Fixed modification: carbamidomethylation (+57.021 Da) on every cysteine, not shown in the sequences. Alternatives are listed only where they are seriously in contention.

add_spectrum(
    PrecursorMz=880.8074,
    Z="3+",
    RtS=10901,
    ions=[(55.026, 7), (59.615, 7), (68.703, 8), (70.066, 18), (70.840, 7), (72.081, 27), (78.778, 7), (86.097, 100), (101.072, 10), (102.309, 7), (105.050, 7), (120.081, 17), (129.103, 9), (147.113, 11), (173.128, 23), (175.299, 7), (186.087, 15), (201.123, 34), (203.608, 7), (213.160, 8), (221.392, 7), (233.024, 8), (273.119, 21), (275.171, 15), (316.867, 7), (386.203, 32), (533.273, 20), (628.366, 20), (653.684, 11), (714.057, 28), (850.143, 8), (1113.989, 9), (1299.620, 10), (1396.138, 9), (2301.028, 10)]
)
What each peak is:
y1 +K 147.11
y6 628.37
b2 +LS 201.12
b4 +GQ 386.20
b5 +F 533.27
y1-H2O 129.10
a2 173.13
int. GQ 186.09
int. IV 213.16
int. SGQ 273.12
imm P 70.07
imm V 72.08
imm L/I 86.10
imm Q 101.07
imm F 120.08
Leading candidate: LSGQFVEASEIVLHNFLQPELAAK
Est. probability: 60%
Other possibilities: another sequence or form (40%)

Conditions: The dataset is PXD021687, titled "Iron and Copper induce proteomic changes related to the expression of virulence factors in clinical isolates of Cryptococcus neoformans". Organism: Cryptococcus neoformans VNI. Sample details: strain: clinical isolate 2807 (VNI); material: cytoplasmic protein extract of yeast cells; medium: minimal medium. The proteins were cleaved with trypsin. Mass spectrometer used: Q Exactive HF.